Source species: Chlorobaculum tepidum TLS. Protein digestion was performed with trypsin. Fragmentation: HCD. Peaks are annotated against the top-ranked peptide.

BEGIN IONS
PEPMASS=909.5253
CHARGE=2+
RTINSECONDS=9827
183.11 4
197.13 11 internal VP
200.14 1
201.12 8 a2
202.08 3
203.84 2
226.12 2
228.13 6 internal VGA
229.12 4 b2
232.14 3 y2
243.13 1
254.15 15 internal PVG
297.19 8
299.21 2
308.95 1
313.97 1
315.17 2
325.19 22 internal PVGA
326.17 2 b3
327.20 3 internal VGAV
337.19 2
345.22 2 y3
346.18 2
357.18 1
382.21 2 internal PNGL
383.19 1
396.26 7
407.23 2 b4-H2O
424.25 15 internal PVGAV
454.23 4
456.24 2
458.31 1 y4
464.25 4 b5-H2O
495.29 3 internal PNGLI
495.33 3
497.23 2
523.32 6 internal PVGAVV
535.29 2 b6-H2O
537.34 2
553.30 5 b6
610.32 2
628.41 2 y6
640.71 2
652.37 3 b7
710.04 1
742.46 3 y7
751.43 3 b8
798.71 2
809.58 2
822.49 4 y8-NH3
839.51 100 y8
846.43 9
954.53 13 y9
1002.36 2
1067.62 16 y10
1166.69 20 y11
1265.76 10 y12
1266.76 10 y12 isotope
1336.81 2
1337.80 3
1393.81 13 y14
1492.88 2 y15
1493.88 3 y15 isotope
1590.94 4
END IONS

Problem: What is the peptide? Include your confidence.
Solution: EVPVGAVVLDPNGLIIGR [0.99]

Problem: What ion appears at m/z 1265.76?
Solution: m/z 1265.76 is assigned as y12, that is, the last 12 residues (VVLDPNGLIIGR), charge 1+.

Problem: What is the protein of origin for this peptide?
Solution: tRNA-specific adenosine deaminase (tadA, Q8KFE6), residues 23 to 40.

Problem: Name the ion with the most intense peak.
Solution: mz=839.51; ion=y8; description=the last 8 residues (PNGLIIGR), charge 1+